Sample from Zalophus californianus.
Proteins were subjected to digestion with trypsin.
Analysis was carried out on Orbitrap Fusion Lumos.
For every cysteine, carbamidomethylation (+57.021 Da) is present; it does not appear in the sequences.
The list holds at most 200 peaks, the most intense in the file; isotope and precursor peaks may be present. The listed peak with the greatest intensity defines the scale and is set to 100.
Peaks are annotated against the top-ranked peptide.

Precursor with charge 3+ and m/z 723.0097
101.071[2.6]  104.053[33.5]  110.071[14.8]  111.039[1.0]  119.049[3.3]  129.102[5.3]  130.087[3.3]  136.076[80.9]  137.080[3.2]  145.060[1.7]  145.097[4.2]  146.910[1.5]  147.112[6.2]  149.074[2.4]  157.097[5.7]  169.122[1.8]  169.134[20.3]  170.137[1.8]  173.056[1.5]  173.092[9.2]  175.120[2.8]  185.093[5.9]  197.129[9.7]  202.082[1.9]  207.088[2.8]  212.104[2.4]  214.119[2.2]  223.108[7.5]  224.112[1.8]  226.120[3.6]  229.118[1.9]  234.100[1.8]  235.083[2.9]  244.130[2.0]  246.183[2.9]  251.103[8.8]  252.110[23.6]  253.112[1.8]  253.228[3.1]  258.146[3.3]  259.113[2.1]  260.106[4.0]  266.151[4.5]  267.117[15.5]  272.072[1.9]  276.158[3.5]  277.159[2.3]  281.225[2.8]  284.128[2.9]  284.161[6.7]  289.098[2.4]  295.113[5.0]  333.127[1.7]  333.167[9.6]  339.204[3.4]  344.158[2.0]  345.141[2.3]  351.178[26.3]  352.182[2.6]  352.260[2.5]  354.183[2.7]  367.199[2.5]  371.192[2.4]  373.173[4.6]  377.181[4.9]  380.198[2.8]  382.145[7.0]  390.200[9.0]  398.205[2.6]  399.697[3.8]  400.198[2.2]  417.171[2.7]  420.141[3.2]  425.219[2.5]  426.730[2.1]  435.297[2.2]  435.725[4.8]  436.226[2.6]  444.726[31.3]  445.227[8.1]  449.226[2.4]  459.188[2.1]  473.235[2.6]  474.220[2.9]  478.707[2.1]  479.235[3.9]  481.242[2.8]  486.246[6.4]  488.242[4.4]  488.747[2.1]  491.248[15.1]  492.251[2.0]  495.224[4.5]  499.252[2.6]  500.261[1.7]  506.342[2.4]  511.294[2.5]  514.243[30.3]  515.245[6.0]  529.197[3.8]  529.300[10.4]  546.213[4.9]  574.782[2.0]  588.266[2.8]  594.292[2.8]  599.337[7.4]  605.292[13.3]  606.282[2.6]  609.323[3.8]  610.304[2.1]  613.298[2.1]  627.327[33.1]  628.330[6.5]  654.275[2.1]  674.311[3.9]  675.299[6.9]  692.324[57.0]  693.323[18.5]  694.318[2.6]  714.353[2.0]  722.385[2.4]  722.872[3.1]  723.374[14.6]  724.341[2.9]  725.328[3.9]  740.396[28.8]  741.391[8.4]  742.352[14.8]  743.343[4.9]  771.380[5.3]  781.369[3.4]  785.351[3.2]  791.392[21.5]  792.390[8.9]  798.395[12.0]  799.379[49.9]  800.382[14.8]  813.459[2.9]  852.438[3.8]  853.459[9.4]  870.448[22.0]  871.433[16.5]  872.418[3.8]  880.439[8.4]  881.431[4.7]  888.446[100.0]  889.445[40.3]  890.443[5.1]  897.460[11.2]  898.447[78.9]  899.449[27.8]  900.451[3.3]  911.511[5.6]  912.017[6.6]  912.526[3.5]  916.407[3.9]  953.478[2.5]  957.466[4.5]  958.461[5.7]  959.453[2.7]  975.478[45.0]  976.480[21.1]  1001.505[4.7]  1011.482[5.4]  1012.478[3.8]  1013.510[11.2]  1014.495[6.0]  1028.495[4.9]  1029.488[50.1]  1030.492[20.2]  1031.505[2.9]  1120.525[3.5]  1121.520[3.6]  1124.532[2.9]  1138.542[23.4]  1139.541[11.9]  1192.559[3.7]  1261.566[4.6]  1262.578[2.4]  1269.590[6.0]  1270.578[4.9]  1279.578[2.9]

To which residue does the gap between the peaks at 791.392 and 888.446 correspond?
Peak-to-peak difference 97.054; matches proline (P), residue mass 97.053.

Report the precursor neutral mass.
Result 2166.007 Da; calc: (m/z − 1.00728) × 3.

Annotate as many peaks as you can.
M immonium 104.053, H immonium 110.071, y1-H2O 129.102, y1-NH3 130.087, Y immonium 136.076, Y immonium iso1 137.080, int N[+0.9840]G-CO 145.060, y1 147.112, int GV 157.097, int PV-CO 169.134, int PV-CO iso1 170.137, int N[+0.9840]G 173.056, int SP 185.093, int PV 197.129, int SN 202.082, int NV 214.119, int YS-CO 223.108, int YS-CO iso1 224.112, int IN[+0.9840] 229.118, b2-H2O 234.100, b2-NH3 235.083, int YS 251.103, b2 252.110, b2 iso1 253.112, y2-H2O 258.146, int SPV-H2O 266.151, int MY-CO 267.117, y2 276.158, int SPV 284.161, int MY 295.113, b3-H2O 333.167, int TNE 345.141, b3 351.178, b3 iso1 352.182, int SPVS 371.192, y3-NH3 373.173, int NVY 377.181, int MYS 382.145, y3 390.200, int PVSN 398.205, int SNTN 417.171, y8-H2O++ 435.725, y8-H2O++ iso1 436.226, y8++ 444.726, y8++ iso1 445.227, int NTNE 459.188, y4-H2O 473.235, y4-NH3 474.220, y9-H2O++ 479.235, a4 486.246, y9++ 488.242, y9++ iso1 488.747, y4 491.248, y4 iso1 492.251, int PVSNT 499.252, b4 514.243, b4 iso1 515.245, y5-NH3 588.266, a5 599.337, y5 605.292, b5-NH3 610.304, int PVSNTN 613.298, b5 627.327, b5 iso1 628.330, y6-H2O 674.311, y6-NH3 675.299, y6 692.324, y6 iso1 693.323, b6-NH3 725.328, b6 742.352, a7 771.380, b7-H2O 781.369, y7 791.392, y7 iso1 792.390, b7 799.379, b7 iso1 800.382, a8 870.448, b8-H2O 880.439, y8 888.446, y8 iso1 889.445, y8 iso2 890.443, b8 898.447, b8 iso1 899.449, b8 iso2 900.451, y9-H2O 957.466, y17++ 958.461, y9 975.478, y9 iso1 976.480, b9-H2O 1011.482, b9-H2O iso1 1012.478, b9 1029.488, b9 iso1 1030.492, y10-H2O 1120.525, y10-NH3 1121.520, y10 1138.542, y10 iso1 1139.541, b10 1192.559, b11-H2O 1261.566, b11-H2O iso1 1262.578, y11 1269.590, b11 1279.578

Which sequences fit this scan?
1) HNVYIN[+0.9840]GVMYSPVSNTNEK, near certain, 99%

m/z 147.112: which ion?
It is y1 at m/z 147.112: the last residue (K), charge 1+.

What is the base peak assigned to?
Assignment for m/z 888.446: y8, i.e. the last 8 residues (PVSNTNEK), charge 1+.

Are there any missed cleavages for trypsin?
Missed sites: 0.